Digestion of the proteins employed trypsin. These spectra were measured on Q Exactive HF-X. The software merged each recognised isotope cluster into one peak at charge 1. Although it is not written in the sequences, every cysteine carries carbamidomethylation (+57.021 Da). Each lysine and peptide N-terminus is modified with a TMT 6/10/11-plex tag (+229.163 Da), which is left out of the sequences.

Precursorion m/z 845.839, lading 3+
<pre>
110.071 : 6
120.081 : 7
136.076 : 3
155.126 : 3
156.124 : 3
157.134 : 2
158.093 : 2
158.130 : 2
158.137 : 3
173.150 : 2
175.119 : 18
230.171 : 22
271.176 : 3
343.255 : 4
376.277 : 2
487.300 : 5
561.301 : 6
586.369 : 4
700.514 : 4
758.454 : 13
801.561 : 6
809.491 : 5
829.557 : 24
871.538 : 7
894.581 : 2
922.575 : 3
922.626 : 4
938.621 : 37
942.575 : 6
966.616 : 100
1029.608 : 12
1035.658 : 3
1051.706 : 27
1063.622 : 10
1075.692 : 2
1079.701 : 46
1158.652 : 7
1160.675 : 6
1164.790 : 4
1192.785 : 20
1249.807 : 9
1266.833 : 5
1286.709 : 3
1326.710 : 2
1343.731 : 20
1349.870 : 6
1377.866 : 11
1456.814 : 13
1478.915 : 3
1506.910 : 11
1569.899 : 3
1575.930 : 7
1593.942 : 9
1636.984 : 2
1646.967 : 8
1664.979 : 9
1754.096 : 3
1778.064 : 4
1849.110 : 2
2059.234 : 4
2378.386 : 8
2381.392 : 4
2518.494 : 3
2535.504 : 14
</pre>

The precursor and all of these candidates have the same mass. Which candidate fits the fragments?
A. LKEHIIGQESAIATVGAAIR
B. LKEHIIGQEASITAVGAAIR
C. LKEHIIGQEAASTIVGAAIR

Choose A, LKEHIIGQESAIATVGAAIR. Series b and y, matched ions: 25 for A, 22 for B and 18 for C.

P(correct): 99%
Annotated peaks: immonium H 110.071 | y(1)-NH3+ 158.093 | y(1)+ 175.119 | tag ion 230.171 | y(2)-NH3+ 271.176 | b(1)+ 343.255 | y(5)+ 487.300 | y(6)+ 586.369 | b(2)+ 700.514 | y(8)+ 758.454 | a(3)+ 801.561 | b(3)+ 829.557 | y(9)+ 871.538 | a(4)+ 938.621 | y(10)+ 942.575 | b(4)+ 966.616 | y(11)+ 1029.608 | a(5)+ 1051.706 | b(5)+ 1079.701 | y(12)+ 1158.652 | a(6)+ 1164.790 | b(6)+ 1192.785 | b(7)+ 1249.807 | y(13)+ 1286.709 | y(14)-NH3+ 1326.710 | y(14)+ 1343.731 | a(8)+ 1349.870 | b(8)+ 1377.866 | y(15)+ 1456.814 | a(9)+ 1478.915 | b(9)+ 1506.910 | y(16)+ 1569.899 | b(10)-H2O+ 1575.930 | b(10)+ 1593.942 | a(11)+ 1636.984 | b(11)-H2O+ 1646.967 | b(11)+ 1664.979 | b(12)+ 1778.064 | b(13)+ 1849.110 | parent+ 2535.504